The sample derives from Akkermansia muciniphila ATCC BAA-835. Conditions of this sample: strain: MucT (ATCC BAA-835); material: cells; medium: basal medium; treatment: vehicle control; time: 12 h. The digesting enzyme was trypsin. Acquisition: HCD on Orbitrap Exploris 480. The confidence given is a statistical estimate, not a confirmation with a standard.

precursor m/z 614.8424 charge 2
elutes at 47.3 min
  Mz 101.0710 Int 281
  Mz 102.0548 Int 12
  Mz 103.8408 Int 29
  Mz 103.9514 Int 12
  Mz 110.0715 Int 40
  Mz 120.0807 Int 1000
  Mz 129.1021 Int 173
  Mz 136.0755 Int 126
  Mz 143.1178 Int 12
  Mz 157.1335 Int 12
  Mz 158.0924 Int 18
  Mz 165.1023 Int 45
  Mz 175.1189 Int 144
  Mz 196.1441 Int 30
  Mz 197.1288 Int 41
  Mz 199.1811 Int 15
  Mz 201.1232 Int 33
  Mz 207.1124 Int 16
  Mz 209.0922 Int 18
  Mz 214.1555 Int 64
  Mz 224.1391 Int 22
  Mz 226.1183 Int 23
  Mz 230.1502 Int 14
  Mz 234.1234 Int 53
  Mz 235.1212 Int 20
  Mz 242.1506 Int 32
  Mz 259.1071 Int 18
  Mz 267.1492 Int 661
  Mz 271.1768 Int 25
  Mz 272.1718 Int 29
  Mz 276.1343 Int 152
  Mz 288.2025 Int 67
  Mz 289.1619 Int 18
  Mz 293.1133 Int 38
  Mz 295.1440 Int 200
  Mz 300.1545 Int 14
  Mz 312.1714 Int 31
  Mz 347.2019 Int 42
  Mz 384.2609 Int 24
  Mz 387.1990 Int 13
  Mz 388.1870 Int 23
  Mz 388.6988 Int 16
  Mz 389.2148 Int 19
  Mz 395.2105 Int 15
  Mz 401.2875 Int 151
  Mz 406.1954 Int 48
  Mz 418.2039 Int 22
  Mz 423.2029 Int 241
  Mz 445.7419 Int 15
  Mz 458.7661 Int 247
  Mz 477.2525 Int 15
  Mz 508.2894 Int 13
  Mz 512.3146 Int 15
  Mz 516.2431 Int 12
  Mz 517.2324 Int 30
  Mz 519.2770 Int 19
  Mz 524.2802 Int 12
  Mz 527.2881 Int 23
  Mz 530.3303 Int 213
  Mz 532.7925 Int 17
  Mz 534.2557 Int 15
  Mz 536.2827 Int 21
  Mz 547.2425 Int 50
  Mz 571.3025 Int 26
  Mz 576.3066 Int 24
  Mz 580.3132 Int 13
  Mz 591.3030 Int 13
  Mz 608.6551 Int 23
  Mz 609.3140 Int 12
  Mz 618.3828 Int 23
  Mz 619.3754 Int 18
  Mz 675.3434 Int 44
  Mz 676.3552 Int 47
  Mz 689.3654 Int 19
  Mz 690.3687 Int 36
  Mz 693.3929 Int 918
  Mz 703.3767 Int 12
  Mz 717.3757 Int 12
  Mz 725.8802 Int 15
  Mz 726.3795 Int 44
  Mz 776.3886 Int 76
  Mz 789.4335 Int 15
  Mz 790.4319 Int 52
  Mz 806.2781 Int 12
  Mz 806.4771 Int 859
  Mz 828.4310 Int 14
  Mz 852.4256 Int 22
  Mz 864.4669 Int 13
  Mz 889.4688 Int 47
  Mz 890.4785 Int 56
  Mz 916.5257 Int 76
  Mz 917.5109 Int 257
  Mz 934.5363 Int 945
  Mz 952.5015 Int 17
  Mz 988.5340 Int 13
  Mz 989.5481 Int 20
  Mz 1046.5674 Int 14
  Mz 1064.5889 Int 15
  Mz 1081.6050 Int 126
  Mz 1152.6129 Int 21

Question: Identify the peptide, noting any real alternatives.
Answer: FFQIYELLR [near certain]

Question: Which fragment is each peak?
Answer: y1 = 175.1189, y2 = 288.2025, y3 = 401.2875, y4 = 530.3303, y5 = 693.3929, y5^2 = 347.2019, y6 = 806.4771, y7 = 934.5363, y8 = 1081.6050, b2 = 295.1440, b3 = 423.2029, b4 = 536.2827, y1-NH3 = 158.0924, y2-NH3 = 271.1768, y3-NH3 = 384.2609, y4-H2O = 512.3146, y7-H2O = 916.5257, y7-NH3 = 917.5109, y7-H2O^2 = 458.7661, y8-NH3^2 = 532.7925, a2 = 267.1492, a3 = 395.2105, a4 = 508.2894, internal QI-CO = 214.1555, internal QI = 242.1506, internal FQ = 276.1343, internal YE = 293.1133, internal IYE-H2O = 388.1870, internal IYE = 406.1954, internal QIYE = 534.2557, immonium Q = 101.0710, immonium E = 102.0548, immonium F = 120.0807, immonium Y = 136.0755
Looks chimeric with: NFKAEVYVLTKEEGGR (3+), giving y3 = 289.1619, y4 = 418.2039, y6 = 675.3434, b6 = 689.3654, y7 = 776.3886, b7 = 852.4256, y8 = 889.4688